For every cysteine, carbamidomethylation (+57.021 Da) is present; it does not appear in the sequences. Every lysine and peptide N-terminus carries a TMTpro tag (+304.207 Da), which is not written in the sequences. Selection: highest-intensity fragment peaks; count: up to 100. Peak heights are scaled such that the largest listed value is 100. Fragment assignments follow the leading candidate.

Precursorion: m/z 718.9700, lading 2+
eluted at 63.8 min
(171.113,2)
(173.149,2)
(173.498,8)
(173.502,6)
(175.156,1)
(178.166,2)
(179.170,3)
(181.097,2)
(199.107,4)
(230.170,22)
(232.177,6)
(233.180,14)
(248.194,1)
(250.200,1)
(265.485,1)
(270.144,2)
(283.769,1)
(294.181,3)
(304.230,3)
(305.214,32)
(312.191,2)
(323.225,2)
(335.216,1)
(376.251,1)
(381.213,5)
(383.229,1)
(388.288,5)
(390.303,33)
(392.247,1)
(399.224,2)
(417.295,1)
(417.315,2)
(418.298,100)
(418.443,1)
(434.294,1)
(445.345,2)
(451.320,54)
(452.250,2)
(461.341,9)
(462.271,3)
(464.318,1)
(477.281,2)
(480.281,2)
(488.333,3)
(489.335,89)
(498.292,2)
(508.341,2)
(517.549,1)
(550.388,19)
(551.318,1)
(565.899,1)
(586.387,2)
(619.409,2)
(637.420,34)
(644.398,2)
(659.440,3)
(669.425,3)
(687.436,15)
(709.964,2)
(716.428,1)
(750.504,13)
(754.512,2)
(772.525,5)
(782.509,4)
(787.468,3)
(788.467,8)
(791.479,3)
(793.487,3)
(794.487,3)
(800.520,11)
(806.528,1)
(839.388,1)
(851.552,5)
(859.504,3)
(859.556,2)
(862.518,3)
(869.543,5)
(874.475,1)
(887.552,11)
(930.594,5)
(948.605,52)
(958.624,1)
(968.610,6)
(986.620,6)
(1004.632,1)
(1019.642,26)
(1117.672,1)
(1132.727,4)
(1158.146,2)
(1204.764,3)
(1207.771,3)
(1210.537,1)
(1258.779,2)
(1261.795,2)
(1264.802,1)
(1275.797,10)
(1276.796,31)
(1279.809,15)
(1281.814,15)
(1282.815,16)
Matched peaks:
* 451.320 = y1+
* 550.388 = y2+
* 637.420 = y3+
* 750.504 = y4+
* 851.552 = y5+
* 948.605 = y6+
* 1019.642 = y7+
* 418.298 = b1+
* 489.335 = b2+
* 586.387 = b3+
* 687.436 = b4+
* 800.520 = b5+
* 887.552 = b6+
* 986.620 = b7+
* 434.294 = y1-NH3+
* 619.409 = y3-H2O+
* 930.594 = y6-H2O+
* 669.425 = b4-H2O+
* 782.509 = b5-H2O+
* 869.543 = b6-H2O+
* 968.610 = b7-H2O+
* 390.303 = a1+
* 461.341 = a2+
* 659.440 = a4+
* 772.525 = a5+
* 859.556 = a6+
* 958.624 = a7+
* 709.964 = parent-H2O++
* 171.113 = int(PT-CO)
* 181.097 = int(PT-H2O)
* 199.107 = int(PT)
* 270.144 = int(APT)
* 294.181 = int(PTL-H2O)
* 312.191 = int(PTL)
* 383.229 = int(APTL)
* 399.224 = int(PTLS)
* 498.292 = int(PTLSV)
* 305.214 = cleaved tag
Assignment: LAPTLSVK (0.99)
Mods: only the fixed ones
Calculated monoisotopic mass: 1435.9259 Da
Precursor mass error: -0.3 ppm
Matched intensity: 69%
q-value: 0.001
Organism: Rattus norvegicus

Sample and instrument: Derived from Rattus norvegicus. Experimental condition: material: whole brain. Digestion enzyme: trypsin. The instrument in this experiment was Orbitrap Fusion; ions were fragmented by HCD.